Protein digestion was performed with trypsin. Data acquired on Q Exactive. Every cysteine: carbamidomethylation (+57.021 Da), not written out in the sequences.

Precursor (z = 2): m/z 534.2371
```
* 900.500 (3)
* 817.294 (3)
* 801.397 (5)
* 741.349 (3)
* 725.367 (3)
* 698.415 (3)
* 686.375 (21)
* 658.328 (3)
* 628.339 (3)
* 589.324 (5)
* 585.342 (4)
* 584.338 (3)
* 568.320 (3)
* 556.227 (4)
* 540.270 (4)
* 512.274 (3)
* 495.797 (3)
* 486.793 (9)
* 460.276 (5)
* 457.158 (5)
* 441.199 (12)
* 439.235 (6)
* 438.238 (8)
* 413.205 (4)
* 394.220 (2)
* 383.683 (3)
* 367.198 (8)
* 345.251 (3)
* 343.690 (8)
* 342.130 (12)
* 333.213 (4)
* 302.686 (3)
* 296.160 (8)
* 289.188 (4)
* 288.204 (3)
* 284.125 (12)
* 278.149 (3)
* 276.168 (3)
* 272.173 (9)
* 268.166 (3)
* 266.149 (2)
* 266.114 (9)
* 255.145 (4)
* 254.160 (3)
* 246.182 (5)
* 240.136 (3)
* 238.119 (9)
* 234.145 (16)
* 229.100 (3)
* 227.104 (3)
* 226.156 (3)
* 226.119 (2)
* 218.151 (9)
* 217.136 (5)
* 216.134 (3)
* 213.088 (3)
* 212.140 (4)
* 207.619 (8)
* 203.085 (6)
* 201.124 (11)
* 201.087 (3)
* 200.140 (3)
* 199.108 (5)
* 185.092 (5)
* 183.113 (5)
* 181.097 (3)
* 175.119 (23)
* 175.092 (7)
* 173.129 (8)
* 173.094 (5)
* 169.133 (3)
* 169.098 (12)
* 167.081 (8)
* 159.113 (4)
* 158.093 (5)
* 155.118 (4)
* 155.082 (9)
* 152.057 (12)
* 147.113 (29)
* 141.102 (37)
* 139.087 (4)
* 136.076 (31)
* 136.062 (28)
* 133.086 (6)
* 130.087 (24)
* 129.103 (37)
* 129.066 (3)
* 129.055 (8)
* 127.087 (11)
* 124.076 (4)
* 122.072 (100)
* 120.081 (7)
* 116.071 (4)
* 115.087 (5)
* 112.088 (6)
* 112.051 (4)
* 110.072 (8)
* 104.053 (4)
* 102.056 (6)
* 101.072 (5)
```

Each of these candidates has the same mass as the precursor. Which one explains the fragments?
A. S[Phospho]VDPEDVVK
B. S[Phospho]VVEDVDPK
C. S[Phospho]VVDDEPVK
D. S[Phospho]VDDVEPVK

A, S[Phospho]VDPEDVVK. Matched b and y ions per candidate: 8 for A, 2 for B, 3 for C and 5 for D.

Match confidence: 99%
Peak labels: y1 (147.113) | y2 (246.182) | y3 (345.251) | y4 (460.276) | y5 (589.324) | y6 (686.375) | y6++ (343.690) | y7 (801.397) | y1-H2O (129.103) | y1-NH3 (130.087) | b2-H3PO4 (169.098) | b3-H3PO4 (284.125) | imm(E) (102.056)